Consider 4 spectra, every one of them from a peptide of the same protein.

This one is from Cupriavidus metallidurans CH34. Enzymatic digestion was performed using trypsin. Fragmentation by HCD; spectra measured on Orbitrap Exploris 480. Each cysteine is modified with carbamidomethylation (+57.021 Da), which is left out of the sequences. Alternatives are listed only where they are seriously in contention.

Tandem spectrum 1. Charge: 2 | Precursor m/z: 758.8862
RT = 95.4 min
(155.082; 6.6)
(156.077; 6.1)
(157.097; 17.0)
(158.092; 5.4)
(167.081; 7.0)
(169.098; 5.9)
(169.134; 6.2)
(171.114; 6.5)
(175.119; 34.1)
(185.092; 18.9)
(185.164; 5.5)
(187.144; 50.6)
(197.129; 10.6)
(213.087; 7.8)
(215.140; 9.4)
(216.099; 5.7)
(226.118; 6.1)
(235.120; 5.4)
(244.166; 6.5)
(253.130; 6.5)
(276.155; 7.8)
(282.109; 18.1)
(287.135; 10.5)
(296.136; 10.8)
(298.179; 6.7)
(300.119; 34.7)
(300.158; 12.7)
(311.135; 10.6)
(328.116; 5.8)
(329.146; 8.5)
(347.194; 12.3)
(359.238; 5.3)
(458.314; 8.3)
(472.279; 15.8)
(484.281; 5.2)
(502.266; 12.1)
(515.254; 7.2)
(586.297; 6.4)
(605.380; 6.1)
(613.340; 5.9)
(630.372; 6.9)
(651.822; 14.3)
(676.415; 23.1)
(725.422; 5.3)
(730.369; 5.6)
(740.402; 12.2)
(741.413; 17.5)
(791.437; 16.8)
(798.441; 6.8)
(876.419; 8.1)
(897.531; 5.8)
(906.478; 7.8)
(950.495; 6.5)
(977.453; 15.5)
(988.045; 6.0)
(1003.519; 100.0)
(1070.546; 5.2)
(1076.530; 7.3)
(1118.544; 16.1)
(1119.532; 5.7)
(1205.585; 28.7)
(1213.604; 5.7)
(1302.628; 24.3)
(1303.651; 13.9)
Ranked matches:
1) TIPSDPDDAFVALR | secure
Interpreted peaks:
(155.082; 6.6) (?)
(156.077; 6.1) (?)
(157.097; 17.0) (int. PS-CO)
(158.092; 5.4) (y1-NH3)
(167.081; 7.0) (int. PS-H2O)
(169.098; 5.9) (?)
(169.134; 6.2) (?)
(171.114; 6.5) (int. VA)
(175.119; 34.1) (y1)
(185.092; 18.9) (int. PS)
(185.164; 5.5) (?)
(187.144; 50.6) (a2)
(197.129; 10.6) (b2-H2O)
(213.087; 7.8) (int. DP)
(215.140; 9.4) (b2)
(216.099; 5.7) (?)
(226.118; 6.1) (?)
(235.120; 5.4) (?)
(244.166; 6.5) (?)
(253.130; 6.5) (?)
(276.155; 7.8) (?)
(282.109; 18.1) (int. PSD-H2O)
(287.135; 10.5) (?)
(296.136; 10.8) (?)
(298.179; 6.7) (int. IPS)
(300.119; 34.7) (int. PSD)
(300.158; 12.7) (?)
(311.135; 10.6) (?)
(328.116; 5.8) (int. DPD)
(329.146; 8.5) (?)
(347.194; 12.3) (?)
(359.238; 5.3) (y3)
(458.314; 8.3) (y4)
(472.279; 15.8) (?)
(484.281; 5.2) (?)
(502.266; 12.1) (y9++)
(515.254; 7.2) (?)
(586.297; 6.4) (?)
(605.380; 6.1) (y5)
(613.340; 5.9) (?)
(630.372; 6.9) (?)
(651.822; 14.3) (y12++)
(676.415; 23.1) (y6)
(725.422; 5.3) (?)
(730.369; 5.6) (?)
(740.402; 12.2) (?)
(741.413; 17.5) (?)
(791.437; 16.8) (y7)
(798.441; 6.8) (?)
(876.419; 8.1) (?)
(897.531; 5.8) (?)
(906.478; 7.8) (y8)
(950.495; 6.5) (?)
(977.453; 15.5) (?)
(988.045; 6.0) (?)
(1003.519; 100.0) (y9)
(1070.546; 5.2) (?)
(1076.530; 7.3) (?)
(1118.544; 16.1) (y10)
(1119.532; 5.7) (?)
(1205.585; 28.7) (y11)
(1213.604; 5.7) (?)
(1302.628; 24.3) (y12)
(1303.651; 13.9) (?)

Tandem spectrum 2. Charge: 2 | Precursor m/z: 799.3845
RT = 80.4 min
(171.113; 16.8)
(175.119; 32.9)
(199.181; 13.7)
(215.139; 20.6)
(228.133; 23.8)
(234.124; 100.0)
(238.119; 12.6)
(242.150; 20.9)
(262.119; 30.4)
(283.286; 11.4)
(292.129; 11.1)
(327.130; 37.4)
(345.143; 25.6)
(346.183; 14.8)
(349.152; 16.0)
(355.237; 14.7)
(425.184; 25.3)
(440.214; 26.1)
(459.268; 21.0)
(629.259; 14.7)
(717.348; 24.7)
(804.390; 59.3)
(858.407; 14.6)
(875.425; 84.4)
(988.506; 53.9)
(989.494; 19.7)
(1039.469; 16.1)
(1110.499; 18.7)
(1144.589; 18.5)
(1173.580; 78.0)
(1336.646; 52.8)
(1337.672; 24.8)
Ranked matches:
1) NFYGQLASEELGNR | secure
Interpreted peaks:
(171.113; 16.8) (int. LG)
(175.119; 32.9) (y1)
(199.181; 13.7) (?)
(215.139; 20.6) (?)
(228.133; 23.8) (?)
(234.124; 100.0) (a2)
(238.119; 12.6) (?)
(242.150; 20.9) (int. QL)
(262.119; 30.4) (b2)
(283.286; 11.4) (?)
(292.129; 11.1) (?)
(327.130; 37.4) (?)
(345.143; 25.6) (?)
(346.183; 14.8) (y3)
(349.152; 16.0) (int. YGQ)
(355.237; 14.7) (?)
(425.184; 25.3) (b3)
(440.214; 26.1) (?)
(459.268; 21.0) (y4)
(629.259; 14.7) (?)
(717.348; 24.7) (y6)
(804.390; 59.3) (y7)
(858.407; 14.6) (y8-NH3)
(875.425; 84.4) (y8)
(988.506; 53.9) (y9)
(989.494; 19.7) (?)
(1039.469; 16.1) (?)
(1110.499; 18.7) (?)
(1144.589; 18.5) (?)
(1173.580; 78.0) (y11)
(1336.646; 52.8) (y12)
(1337.672; 24.8) (?)

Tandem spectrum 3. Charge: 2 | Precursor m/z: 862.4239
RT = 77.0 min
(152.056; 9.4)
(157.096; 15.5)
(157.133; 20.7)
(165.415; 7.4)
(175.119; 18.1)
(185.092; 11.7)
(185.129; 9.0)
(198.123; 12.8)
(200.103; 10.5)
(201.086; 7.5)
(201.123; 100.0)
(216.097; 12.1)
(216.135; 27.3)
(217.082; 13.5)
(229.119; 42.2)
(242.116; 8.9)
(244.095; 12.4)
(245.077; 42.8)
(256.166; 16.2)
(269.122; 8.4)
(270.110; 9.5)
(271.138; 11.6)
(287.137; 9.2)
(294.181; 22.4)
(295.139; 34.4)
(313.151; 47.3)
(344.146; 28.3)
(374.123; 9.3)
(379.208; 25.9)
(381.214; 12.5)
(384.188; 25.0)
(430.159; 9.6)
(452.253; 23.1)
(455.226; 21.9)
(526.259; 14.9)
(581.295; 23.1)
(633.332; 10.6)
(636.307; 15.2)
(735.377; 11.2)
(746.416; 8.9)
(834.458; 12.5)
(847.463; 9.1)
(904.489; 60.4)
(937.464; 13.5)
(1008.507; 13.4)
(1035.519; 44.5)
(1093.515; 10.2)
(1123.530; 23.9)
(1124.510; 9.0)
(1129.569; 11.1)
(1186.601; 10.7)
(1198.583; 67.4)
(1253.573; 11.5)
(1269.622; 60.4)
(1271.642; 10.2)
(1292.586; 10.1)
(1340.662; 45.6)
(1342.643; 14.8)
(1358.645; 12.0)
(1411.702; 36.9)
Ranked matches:
1) PSQAAAYMGTISGNLSR | secure
Interpreted peaks:
(152.056; 9.4) (?)
(157.096; 15.5) (a2)
(157.133; 20.7) (?)
(165.415; 7.4) (?)
(175.119; 18.1) (y1)
(185.092; 11.7) (b2)
(185.129; 9.0) (?)
(198.123; 12.8) (?)
(200.103; 10.5) (int. QA)
(201.086; 7.5) (?)
(201.123; 100.0) (int. IS)
(216.097; 12.1) (int. SQ)
(216.135; 27.3) (?)
(217.082; 13.5) (?)
(229.119; 42.2) (?)
(242.116; 8.9) (?)
(244.095; 12.4) (?)
(245.077; 42.8) (?)
(256.166; 16.2) (?)
(269.122; 8.4) (?)
(270.110; 9.5) (?)
(271.138; 11.6) (int. QAA)
(287.137; 9.2) (int. SQA)
(294.181; 22.4) (?)
(295.139; 34.4) (b3-H2O)
(313.151; 47.3) (b3)
(344.146; 28.3) (?)
(374.123; 9.3) (?)
(379.208; 25.9) (?)
(381.214; 12.5) (?)
(384.188; 25.0) (b4)
(430.159; 9.6) (?)
(452.253; 23.1) (?)
(455.226; 21.9) (b5)
(526.259; 14.9) (b6)
(581.295; 23.1) (?)
(633.332; 10.6) (y6)
(636.307; 15.2) (?)
(735.377; 11.2) (?)
(746.416; 8.9) (y7)
(834.458; 12.5) (?)
(847.463; 9.1) (y8)
(904.489; 60.4) (y9)
(937.464; 13.5) (?)
(1008.507; 13.4) (?)
(1035.519; 44.5) (y10)
(1093.515; 10.2) (?)
(1123.530; 23.9) (?)
(1124.510; 9.0) (?)
(1129.569; 11.1) (?)
(1186.601; 10.7) (?)
(1198.583; 67.4) (y11)
(1253.573; 11.5) (?)
(1269.622; 60.4) (y12)
(1271.642; 10.2) (?)
(1292.586; 10.1) (?)
(1340.662; 45.6) (y13)
(1342.643; 14.8) (?)
(1358.645; 12.0) (?)
(1411.702; 36.9) (y14)

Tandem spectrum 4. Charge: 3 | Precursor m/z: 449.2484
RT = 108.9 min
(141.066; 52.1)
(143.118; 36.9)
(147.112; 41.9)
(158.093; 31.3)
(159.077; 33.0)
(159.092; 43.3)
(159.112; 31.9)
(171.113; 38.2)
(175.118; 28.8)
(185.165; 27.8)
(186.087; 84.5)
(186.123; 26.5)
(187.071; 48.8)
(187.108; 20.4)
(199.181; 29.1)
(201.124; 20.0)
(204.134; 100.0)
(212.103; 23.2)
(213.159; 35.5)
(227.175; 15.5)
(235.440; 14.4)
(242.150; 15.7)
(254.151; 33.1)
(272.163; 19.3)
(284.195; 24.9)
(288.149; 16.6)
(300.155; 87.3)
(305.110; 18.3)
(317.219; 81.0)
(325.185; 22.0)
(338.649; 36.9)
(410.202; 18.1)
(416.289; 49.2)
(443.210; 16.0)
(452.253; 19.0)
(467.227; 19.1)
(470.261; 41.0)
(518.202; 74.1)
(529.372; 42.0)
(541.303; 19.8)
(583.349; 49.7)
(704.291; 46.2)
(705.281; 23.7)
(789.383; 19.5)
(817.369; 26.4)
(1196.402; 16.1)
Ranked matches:
1) MRN(+0.98)DWLLVLGK | secure
Interpreted peaks:
(141.066; 52.1) (?)
(143.118; 36.9) (?)
(147.112; 41.9) (y1)
(158.093; 31.3) (?)
(159.077; 33.0) (?)
(159.092; 43.3) (imm. W)
(159.112; 31.9) (y3++)
(171.113; 38.2) (?)
(175.118; 28.8) (?)
(185.165; 27.8) (?)
(186.087; 84.5) (?)
(186.123; 26.5) (y2-H2O)
(187.071; 48.8) (?)
(187.108; 20.4) (y2-NH3)
(199.181; 29.1) (?)
(201.124; 20.0) (?)
(204.134; 100.0) (y2)
(212.103; 23.2) (?)
(213.159; 35.5) (?)
(227.175; 15.5) (?)
(235.440; 14.4) (?)
(242.150; 15.7) (?)
(254.151; 33.1) (?)
(272.163; 19.3) (?)
(284.195; 24.9) (?)
(288.149; 16.6) (b2)
(300.155; 87.3) (?)
(305.110; 18.3) (?)
(317.219; 81.0) (y3)
(325.185; 22.0) (?)
(338.649; 36.9) (?)
(410.202; 18.1) (?)
(416.289; 49.2) (y4)
(443.210; 16.0) (?)
(452.253; 19.0) (?)
(467.227; 19.1) (?)
(470.261; 41.0) (?)
(518.202; 74.1) (b4)
(529.372; 42.0) (y5)
(541.303; 19.8) (?)
(583.349; 49.7) (?)
(704.291; 46.2) (b5)
(705.281; 23.7) (?)
(789.383; 19.5) (?)
(817.369; 26.4) (b6)
(1196.402; 16.1) (?)

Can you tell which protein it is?
Soluble lytic murein transglycosylase (Rmet_0176, Q1LS14).

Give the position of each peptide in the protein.
TIPSDPDDAFVALR (48-61), MRNDWLLVLGK (129-139), PSQAAAYMGTISGNLSR (256-272), NFYGQLASEELGNR (378-391).

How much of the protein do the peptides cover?
Covered: 56 of 655 residues = 9%.